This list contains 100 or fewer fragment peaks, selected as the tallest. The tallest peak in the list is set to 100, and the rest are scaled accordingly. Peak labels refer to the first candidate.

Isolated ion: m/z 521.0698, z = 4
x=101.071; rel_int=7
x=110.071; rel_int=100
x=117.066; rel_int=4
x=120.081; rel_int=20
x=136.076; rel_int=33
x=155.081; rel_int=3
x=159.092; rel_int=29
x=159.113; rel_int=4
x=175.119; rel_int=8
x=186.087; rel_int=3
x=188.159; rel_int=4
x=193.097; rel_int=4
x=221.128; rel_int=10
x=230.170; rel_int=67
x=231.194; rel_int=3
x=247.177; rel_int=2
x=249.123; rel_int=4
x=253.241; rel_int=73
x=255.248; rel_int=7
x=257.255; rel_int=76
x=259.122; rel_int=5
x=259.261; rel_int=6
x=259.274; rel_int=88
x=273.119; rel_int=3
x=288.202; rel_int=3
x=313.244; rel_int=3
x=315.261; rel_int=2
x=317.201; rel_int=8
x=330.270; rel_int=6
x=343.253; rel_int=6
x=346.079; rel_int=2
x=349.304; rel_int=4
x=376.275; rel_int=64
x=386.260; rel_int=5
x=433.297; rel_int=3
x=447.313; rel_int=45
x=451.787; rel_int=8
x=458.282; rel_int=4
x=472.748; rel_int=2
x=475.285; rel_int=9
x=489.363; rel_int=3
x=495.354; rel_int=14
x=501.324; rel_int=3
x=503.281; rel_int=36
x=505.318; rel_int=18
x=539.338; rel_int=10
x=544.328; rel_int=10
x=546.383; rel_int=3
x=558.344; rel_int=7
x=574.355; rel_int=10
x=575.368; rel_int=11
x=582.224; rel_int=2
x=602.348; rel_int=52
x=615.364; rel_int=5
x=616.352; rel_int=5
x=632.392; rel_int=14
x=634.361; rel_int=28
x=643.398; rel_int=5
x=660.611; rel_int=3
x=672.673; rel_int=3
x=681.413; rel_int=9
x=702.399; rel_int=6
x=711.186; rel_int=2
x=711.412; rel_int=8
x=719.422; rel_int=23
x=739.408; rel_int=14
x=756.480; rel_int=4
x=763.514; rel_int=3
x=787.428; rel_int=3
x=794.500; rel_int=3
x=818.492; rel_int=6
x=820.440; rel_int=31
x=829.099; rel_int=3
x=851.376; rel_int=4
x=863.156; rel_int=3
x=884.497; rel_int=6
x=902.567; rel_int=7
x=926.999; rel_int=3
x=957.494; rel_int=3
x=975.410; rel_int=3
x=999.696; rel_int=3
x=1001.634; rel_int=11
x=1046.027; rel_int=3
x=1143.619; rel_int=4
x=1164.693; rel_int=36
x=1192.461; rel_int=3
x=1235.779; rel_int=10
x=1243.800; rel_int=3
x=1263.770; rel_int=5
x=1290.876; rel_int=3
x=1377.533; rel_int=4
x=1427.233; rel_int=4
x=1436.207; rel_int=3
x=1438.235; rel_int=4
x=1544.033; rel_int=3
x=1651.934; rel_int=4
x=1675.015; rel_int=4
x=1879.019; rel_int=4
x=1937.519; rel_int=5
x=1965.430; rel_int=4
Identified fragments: 101.071 -> imm Q; 136.076 -> imm Y; 230.170 -> whole tag; 273.119 -> SGQ internal; 315.261 -> a1; 343.253 -> b1; 376.275 -> y1; 447.313 -> y2; 451.787 -> b4^2; 501.324 -> b5^2; 558.344 -> y3-NH3; 575.368 -> y3; 615.364 -> y4-NH3; 632.392 -> y4; 702.399 -> y5-NH3; 719.422 -> y5; 818.492 -> y6; 902.567 -> b4; 1001.634 -> b5; 1164.693 -> b6; 1235.779 -> a7; 1263.770 -> b7
Likeliest peptide: (tmt)-LK(tmt)SDVYVVSGQAK(tmt)
How sure: almost certain
Modified residues: a TMT 6/10/11-plex tag on the N-terminus, a TMT 6/10/11-plex tag on K2 and a TMT 6/10/11-plex tag on K13
Chemical formula: C86[13C]12H164N19[15N]3O26
Matched intensity: 30%
Backbone bonds with an ion: 10 of 12
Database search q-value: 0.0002
Order not shown by the fragments: K2-D4
Probably co-isolated: (tmt)-SWVHWEEK(tmt), 3+, precursor 520.29. Ions: 503.281 -> b2; 505.318 -> y2; 602.348 -> b3; 634.361 -> y3; 739.408 -> b4; 820.440 -> y4; 957.494 -> y5

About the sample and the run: Sample origin: Mytilus galloprovincialis. Sample details: run type: fraction series; material: gills; mixed conditions: control, solvent control (acetone) and TDCPP 10 µg/L at 7 and 28 days; extract: high pH reversed-phase peptide fraction; fraction: fraction 7. For digestion, trypsin was used. The instrument used was LTQ Orbitrap Elite.